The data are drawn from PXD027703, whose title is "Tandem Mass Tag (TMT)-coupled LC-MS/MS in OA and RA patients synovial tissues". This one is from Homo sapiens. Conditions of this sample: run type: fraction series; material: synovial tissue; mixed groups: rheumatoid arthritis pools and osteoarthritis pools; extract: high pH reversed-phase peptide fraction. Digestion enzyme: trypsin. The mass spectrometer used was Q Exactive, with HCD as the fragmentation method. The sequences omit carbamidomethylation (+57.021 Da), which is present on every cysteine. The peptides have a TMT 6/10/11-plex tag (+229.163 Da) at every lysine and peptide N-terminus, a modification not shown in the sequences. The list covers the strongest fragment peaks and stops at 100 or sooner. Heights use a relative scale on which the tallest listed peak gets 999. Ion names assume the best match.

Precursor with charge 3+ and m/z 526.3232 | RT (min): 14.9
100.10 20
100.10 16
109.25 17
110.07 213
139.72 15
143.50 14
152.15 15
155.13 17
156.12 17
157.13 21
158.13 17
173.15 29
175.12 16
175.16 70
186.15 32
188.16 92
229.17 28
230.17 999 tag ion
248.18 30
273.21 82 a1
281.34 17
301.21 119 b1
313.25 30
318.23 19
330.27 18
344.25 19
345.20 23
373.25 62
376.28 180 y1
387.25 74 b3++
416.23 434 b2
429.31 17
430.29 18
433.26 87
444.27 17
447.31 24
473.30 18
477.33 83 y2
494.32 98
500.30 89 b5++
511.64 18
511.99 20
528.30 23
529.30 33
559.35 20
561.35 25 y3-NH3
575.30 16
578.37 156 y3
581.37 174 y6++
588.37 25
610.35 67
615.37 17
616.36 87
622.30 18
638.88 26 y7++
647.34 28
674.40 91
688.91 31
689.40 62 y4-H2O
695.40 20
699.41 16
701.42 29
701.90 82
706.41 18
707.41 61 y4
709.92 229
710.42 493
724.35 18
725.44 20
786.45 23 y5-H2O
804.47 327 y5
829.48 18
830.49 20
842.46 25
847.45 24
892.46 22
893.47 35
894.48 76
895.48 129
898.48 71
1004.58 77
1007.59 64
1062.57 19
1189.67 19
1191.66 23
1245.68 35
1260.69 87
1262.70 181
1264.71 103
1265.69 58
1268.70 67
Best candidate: ADKPETTK
P(correct): 99%
Mods: only the fixed ones
Chemical formula: C61[13C]12H124N13[15N]3O21
Bond coverage: 7 of 7
Neutral mass: 1575.948 Da